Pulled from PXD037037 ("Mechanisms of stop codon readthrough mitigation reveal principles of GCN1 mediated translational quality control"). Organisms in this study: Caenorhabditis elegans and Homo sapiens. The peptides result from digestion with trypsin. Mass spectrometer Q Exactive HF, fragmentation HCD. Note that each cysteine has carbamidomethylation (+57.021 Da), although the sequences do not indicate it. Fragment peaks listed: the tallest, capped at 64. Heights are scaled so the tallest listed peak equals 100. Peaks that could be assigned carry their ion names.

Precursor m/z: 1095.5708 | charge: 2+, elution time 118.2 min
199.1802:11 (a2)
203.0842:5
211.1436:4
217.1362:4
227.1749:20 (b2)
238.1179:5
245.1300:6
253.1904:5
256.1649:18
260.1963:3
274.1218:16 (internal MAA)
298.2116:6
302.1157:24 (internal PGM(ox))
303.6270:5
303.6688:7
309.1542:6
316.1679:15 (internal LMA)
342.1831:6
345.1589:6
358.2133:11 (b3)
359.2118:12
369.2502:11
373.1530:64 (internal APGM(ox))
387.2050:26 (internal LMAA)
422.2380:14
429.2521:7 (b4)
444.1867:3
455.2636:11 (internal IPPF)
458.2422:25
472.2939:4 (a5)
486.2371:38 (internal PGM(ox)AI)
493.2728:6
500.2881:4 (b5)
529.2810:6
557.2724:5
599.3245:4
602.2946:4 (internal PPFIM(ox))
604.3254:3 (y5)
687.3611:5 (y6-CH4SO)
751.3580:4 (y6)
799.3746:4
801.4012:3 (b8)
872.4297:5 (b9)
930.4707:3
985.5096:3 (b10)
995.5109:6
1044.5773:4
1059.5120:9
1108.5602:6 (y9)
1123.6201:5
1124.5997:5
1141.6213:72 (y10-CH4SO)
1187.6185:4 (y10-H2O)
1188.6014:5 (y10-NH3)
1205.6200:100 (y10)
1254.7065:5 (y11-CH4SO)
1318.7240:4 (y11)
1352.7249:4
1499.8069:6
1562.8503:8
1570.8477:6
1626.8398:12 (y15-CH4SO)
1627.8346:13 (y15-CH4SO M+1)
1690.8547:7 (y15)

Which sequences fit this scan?
ILMAAPGM(ox)AIPPFIM(ox)NTLEK
Estimated confidence: 0.98

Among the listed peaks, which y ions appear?
y5, y6, y9, y10, y11 and y15.

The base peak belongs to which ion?
mz=1205.6200; ion=y10; description=the last 10 residues (PPFIMNTLEK), charge 1+

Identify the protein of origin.
Sideroflexin-1 (SFXN1, Q9H9B4, Homo sapiens), residues 234 to 253.